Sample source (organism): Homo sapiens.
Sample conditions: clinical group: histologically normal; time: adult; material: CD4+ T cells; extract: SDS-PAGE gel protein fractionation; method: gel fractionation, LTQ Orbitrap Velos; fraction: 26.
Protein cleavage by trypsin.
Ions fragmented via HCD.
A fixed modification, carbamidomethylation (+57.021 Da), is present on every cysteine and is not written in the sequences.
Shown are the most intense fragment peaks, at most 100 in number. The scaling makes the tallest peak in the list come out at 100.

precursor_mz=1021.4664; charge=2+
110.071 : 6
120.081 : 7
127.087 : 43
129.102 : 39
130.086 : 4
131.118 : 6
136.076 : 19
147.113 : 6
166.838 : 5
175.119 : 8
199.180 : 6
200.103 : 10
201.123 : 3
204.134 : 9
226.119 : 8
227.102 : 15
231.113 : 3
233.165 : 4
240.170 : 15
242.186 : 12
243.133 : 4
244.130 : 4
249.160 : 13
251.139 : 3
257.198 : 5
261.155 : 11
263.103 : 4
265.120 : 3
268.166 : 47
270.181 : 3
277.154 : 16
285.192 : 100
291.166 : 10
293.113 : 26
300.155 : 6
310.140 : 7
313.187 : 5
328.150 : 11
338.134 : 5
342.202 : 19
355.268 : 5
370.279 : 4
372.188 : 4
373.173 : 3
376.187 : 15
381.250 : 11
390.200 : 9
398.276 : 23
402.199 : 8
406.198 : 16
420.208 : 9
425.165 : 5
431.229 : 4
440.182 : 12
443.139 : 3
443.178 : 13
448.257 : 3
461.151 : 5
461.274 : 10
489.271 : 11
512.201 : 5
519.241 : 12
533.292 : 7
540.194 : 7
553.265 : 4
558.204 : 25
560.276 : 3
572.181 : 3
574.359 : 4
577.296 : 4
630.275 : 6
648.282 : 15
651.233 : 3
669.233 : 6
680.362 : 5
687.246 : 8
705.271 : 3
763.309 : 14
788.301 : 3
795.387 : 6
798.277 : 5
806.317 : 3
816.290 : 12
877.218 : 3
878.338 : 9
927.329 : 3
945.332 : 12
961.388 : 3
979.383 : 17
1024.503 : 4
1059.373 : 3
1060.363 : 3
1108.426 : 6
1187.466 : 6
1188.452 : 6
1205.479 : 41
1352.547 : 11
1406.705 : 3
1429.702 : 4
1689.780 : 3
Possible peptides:
1. (carb)-IKIYEFPETDDEEENK [almost certain]
Mods: carbamylation on the N-terminus; Monoisotopic mass: 2040.9164 Da; Matched intensity: 62%; Bond coverage: 13 of 15; Source protein: Septin-7 (SEPTIN7, Q16181); Observed mass: 2040.918 Da
Annotated peaks: 285.192 = b2, 268.166 = b2-NH3, 1205.479 = y10, 129.102 = a1, 293.113 = internal YE, 558.204 = internal PETDD, 398.276 = b3, 136.076 = immonium Y, 979.383 = y8, 406.198 = internal IYE, 277.154 = internal IY, 227.102 = internal PE, 648.282 = y5, 763.309 = y6, 443.178 = internal PETD, 249.160 = internal IY-CO, 242.186 = internal KI, 519.241 = y4, 440.182 = internal YEF, 261.155 = y2, 1352.547 = y11, 328.150 = internal PET, 381.250 = b3-NH3, 390.200 = y3, 878.338 = y7, 687.246 = internal PETDDE, 120.081 = immonium F, 310.140 = internal PET-H2O, 147.113 = y1, 1188.452 = y10-NH3, 630.275 = y5-H2O, 1108.426 = y9, 1187.466 = y10-H2O, 461.151 = internal ETDD, 257.198 = a2, 130.086 = y1-NH3, 553.265 = internal IYEF, 370.279 = a3, 372.188 = y3-H2O, 244.130 = y2-NH3, 265.120 = internal YE-CO, 373.173 = y3-NH3